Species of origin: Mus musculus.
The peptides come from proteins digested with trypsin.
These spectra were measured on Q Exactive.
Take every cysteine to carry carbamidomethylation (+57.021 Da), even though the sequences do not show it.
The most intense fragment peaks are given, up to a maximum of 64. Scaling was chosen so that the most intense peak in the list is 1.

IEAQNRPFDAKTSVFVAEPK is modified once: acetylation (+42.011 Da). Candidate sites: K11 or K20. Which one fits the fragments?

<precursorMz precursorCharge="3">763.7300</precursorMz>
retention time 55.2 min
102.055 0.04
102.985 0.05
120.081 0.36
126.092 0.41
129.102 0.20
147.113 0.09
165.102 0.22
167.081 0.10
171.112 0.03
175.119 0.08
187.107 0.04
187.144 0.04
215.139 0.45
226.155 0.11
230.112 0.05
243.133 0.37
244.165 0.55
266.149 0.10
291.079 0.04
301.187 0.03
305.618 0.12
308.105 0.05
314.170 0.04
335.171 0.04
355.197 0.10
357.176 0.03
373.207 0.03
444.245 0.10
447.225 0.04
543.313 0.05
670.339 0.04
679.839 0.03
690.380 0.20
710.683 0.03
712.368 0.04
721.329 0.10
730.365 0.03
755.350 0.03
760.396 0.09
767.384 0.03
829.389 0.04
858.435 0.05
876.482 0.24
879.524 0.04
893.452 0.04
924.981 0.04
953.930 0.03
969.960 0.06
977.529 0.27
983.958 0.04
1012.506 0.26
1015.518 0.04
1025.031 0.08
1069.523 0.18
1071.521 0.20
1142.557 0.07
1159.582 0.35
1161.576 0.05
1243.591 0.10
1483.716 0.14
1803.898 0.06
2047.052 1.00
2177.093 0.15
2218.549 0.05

Result: site K11, IEAQNRPFDAK(+42.01)TSVFVAEPK. The evidence from y2 at 244.165, y8 at 876.482 and y9 at 977.529 fits K11 and not K20.

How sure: 0.99
Assigned peaks:
102.055 imm E
120.081 imm F
126.092 imm K(ac)-NH3
129.102 y1-H2O
147.113 y1
171.112 internal VA
187.107 y3++
215.139 a2
226.155 y2-H2O
243.133 b2
244.165 y2
314.170 b3
355.197 y3-H2O
357.176 internal DAK(+42.01)
373.207 y3
444.245 y4
447.225 internal FVAE
543.313 y5
690.380 y6
712.368 b6
876.482 y8
977.529 y9
1015.518 y18-NH3++
1071.521 b9
1142.557 b10
1483.716 b13-NH3
2047.052 y18